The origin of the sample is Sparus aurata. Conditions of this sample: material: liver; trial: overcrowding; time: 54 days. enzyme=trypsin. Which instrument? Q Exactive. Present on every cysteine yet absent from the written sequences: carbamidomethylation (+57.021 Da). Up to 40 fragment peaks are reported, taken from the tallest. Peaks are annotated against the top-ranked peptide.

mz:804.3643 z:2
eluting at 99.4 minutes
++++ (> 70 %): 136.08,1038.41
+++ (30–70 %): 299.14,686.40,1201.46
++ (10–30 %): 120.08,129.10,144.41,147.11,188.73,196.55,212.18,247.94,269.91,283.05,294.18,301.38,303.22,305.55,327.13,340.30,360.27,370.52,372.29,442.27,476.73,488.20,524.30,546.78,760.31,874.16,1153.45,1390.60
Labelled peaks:
147.11,y1
294.18,y2
760.31,b6
1038.41,b8
1201.46,b9
129.10,y1-H2O
120.08,imm(F)
136.08,imm(Y)
Proposed peptide: (+42.01)-TSREDEYDYLFK [very likely]
Modifications: acetylation on the N-terminus
Molecular formula: C72H102N16O26
Monoisotopic mass: 1606.7151 Da
Precursor error: -0.7 ppm
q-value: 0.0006
Protein's organism: Sparus aurata
Neutral mass: 1606.714 Da
Residues whose order the peaks leave open: T1-E6, Y7-D8